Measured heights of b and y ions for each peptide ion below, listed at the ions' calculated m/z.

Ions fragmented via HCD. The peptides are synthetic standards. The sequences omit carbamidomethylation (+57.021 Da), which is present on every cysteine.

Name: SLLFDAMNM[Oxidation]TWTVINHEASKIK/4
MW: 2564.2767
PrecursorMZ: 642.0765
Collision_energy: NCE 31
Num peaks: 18
147.113 22 y1
201.123 100 b2
260.197 17 y2
314.207 32 b3
406.735 7 y7^2
461.276 7 b4
463.756 12 y8^2
520.298 12 y9^2
569.833 16 y10^2
596.642 8 y15^3
620.356 52 y11^2
713.396 51 y12^2
763.920 49 y13^2
837.438 17 y14^2
894.459 24 y15^2
926.505 21 y8
1039.589 12 y9
1053.011 13 y18^2

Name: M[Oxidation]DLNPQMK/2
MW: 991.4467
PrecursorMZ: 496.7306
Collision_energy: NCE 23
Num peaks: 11
147.113 33 y1
263.070 45 b2
278.153 12 y2
376.154 31 b3
406.212 2 y3
490.197 34 b4
503.265 100 y4
617.308 60 y5
715.308 2 b6
730.392 45 y6
845.419 22 y7

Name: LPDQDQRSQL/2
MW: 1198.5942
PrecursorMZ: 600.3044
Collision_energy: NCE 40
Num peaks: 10
132.102 8 y1
211.144 6 b2
326.171 5 b3
503.294 11 y4
543.762 19 y9^2
631.352 99 y5
746.379 31 y6
874.438 52 y7
989.465 100 y8
1086.517 25 y9

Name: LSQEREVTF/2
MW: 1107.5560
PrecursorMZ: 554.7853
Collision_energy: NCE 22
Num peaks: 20
166.086 50 y1
201.123 19 b2
267.134 100 y2
307.666 1 b5^2
329.182 2 b3
366.202 2 y3
372.188 6 b6^2
421.722 14 b7^2
454.727 25 y7^2
472.246 59 b8^2
495.245 1 y4
498.243 8 y8^2
614.326 3 b5
651.346 5 y5
743.368 8 b6
780.389 9 y6
842.437 57 b7
908.447 15 y7
943.484 25 b8
995.479 13 y8

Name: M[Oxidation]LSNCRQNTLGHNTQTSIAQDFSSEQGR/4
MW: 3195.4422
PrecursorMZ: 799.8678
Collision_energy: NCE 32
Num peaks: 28
175.119 14 y1
232.140 14 y2
261.127 24 b2
348.159 5 b3
360.199 27 y3
489.242 17 y4
576.274 51 y5
591.270 7 b15^3
619.294 18 y11^2
646.298 10 b11^2
663.306 100 y6
714.827 5 b12^2
715.337 9 b19^3
771.849 11 b13^2
777.363 7 y14^2
810.374 64 y7
822.372 13 b14^2
886.402 18 b15^2
925.401 67 y8
936.926 15 b16^2
950.438 6 y25^3
980.442 27 b17^2
1036.984 12 b18^2
1038.491 9 y19^2
1053.460 28 y9
1072.502 18 b19^2
1124.497 21 y10
1234.567 9 b10

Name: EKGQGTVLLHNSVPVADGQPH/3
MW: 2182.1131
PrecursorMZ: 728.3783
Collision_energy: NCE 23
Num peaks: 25
156.077 11 y1
253.130 26 y2
258.145 3 b2
315.166 2 b3
410.701 17 y8^2
438.210 5 y4
532.298 3 b10^2
553.237 4 y5
589.320 4 b11^2
624.274 5 y6
629.302 5 y12^2
632.836 11 b12^2
682.370 40 b13^2
685.844 2 y13^2
723.342 100 y7
780.431 2 b15^2
815.949 4 b16^2
820.395 59 y8
873.463 5 b17^2
919.463 6 y9
963.495 15 y19^2
966.003 10 b19^2
1006.495 3 y10
1120.538 4 y11
1363.733 3 b13

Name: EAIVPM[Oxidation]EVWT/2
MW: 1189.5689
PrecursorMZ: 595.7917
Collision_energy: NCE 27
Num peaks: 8
120.066 3 y1
201.087 72 b2
306.145 8 y2
314.171 100 b3
413.239 25 b4
778.344 11 y6
877.412 7 y7
885.439 9 b8